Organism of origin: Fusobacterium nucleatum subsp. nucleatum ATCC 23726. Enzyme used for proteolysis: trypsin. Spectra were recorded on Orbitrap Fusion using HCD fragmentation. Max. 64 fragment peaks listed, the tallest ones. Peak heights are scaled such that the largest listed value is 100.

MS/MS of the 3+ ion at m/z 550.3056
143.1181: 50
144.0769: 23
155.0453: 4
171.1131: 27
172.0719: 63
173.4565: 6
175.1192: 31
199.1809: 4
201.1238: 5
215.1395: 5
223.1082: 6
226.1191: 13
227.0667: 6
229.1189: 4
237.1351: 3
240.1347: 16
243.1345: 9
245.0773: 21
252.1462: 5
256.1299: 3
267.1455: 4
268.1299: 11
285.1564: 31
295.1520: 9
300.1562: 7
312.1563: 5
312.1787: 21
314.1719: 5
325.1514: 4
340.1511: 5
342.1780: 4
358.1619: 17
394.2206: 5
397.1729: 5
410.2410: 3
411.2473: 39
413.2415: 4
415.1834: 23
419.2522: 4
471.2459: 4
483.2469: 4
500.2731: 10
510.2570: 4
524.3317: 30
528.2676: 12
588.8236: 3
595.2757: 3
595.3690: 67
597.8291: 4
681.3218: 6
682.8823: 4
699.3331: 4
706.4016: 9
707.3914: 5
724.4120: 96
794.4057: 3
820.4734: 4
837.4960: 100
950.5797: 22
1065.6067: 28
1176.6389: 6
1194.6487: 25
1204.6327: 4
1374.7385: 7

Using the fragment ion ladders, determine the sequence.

Precursor m/z 550.3056, charge 3+, neutral mass 1647.895 Da.

y series, C-terminal end first, starting from the mass of water plus a proton (19.018):
y1 175.1192: +156.1014 = R
y2 312.1787: +137.0595 = H
y3 411.2473: +99.0686 = V
y4 524.3317: +113.0844 = L/I
y5 595.3690: +71.0373 = A
y6 724.4120: +129.0430 = E
y7 837.4960: +113.0840 = L/I
y8 950.5797: +113.0837 = L/I
y9 1065.6067: +115.0270 = D
y10 1194.6487: +129.0420 = E
End of the y ladder to MH+: 454.25 = a stretch that the mass alone does not identify

b ladder from the N-terminus, baseline proton = 1.007:
b2 172.0719: +171.0646 = a gap that fits G + N (order open)
b3 285.1564: +113.0845 = L/I
b4 342.1780: +57.0216 = G
b ion 699.3331: +357.1551 = a stretch that the mass alone does not identify

From b 342.1780, y 1194.6487 and the neutral mass: 113.08 = L/I

What the steps support is [171.0646]LGLEDLLEALVHR; they leave the rest open. Read L as L or I.

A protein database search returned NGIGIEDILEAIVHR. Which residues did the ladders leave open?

171.0646: NG, 171.064 by calculation
Calculated mass 1647.894 Da; observed 1647.895 Da.

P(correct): 0.99
Peak labels:
143.12 int(GI-CO)
144.08 a2
155.05 b2-NH3
171.11 int(GI)
172.07 b2
175.12 y1
201.12 int(DI-CO)
215.14 int(IE-CO)
227.07 int(ED-H2O)
229.12 int(DI)
237.14 int(VH)
243.13 int(IE)
245.08 int(ED)
267.15 b3-H2O
268.13 b3-NH3
285.16 b3
295.15 y2-NH3
300.16 int(GIE)
312.18 y2
314.17 int(LEA)
325.15 b4-NH3
340.15 int(IED-H2O)
342.18 b4
358.16 int(IED)
394.22 y3-NH3
411.25 y3
413.24 int(IGIE)
415.18 int(GIED)
419.25 y7 2+
471.25 int(IEDI)
524.33 y4
588.82 y10-H2O 2+
595.37 y5
597.83 y10 2+
681.32 b7-H2O
682.88 y12 2+
699.33 b7
706.40 y6-H2O
707.39 y6-NH3
724.41 y6
794.41 b8-H2O
820.47 y7-NH3
837.50 y7
950.58 y8
1065.61 y9
1176.64 y10-H2O
1194.65 y10